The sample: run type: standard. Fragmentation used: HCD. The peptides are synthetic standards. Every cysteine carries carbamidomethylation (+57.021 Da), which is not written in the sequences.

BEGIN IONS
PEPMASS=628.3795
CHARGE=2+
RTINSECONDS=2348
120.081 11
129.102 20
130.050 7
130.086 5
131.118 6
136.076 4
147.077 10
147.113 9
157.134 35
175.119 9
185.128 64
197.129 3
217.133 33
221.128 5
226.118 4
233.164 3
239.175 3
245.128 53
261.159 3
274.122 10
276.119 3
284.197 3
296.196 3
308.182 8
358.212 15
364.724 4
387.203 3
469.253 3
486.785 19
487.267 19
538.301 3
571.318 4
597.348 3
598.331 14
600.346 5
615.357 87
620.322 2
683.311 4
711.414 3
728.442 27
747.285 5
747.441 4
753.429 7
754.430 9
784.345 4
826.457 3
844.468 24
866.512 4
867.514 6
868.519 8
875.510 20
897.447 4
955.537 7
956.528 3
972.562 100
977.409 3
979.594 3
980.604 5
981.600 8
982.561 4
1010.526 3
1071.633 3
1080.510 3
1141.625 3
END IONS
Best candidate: ALVPFLPQSRK
Posterior probability: 0.99
Molecular formula: C59H98N16O14
Calculated mass: 1254.7448 Da
Precursor mass error: -0.3 ppm
Matched intensity: 73%
Residues the ladder does not order: A1-L2, P7-Q8, S9-R10
Annotation:
120.08  Imm-F
129.10  y1-H2O
130.09  y1-NH3
147.11  y1
157.13  a2
185.13  b2
197.13  internal VP
217.13  internal PF-CO
226.12  internal PQ
233.16  internal FL-CO
245.13  internal PF
261.16  internal FL
284.20  b3
308.18  y5++
358.21  internal PFL
364.72  y6++
469.25  internal PQSR
486.79  y8++
597.35  y5-H2O
598.33  y5-NH3
615.36  y5
711.41  y6-NH3
728.44  y6
866.51  b8
875.51  y7
955.54  y8-NH3
972.56  y8
1071.63  y9